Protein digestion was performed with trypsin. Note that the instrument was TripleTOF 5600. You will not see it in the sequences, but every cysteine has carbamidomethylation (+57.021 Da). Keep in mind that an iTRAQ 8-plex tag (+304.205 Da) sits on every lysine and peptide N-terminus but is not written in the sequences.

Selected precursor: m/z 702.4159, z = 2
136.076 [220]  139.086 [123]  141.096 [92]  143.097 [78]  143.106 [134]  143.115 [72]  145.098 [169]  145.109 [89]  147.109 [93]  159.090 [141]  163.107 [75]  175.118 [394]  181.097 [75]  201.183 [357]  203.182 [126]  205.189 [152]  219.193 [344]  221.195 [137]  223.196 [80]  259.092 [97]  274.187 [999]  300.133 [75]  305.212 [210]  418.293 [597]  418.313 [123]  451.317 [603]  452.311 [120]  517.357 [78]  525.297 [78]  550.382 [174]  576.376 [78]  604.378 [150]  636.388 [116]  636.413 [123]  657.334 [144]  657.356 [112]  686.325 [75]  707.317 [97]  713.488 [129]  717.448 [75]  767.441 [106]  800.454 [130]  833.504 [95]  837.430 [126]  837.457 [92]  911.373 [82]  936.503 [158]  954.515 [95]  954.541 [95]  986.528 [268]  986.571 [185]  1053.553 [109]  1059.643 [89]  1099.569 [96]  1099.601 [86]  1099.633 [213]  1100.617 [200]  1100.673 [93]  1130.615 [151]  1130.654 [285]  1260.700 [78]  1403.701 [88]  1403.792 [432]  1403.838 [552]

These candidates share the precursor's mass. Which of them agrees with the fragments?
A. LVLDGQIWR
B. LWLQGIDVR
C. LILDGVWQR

B, sequence LWLQGIDVR. Matches (b and y ions) = 4 for A, 8 for B and 3 for C.

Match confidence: confident, 98%
Peak labels:
ion	m/z
imm. W	159.09
y1	175.12
y2	274.19
tag ion	305.21
b1	418.29
a2	576.38
b2	604.38
b3	717.45
y7	800.45
y8	986.53
b7	1130.65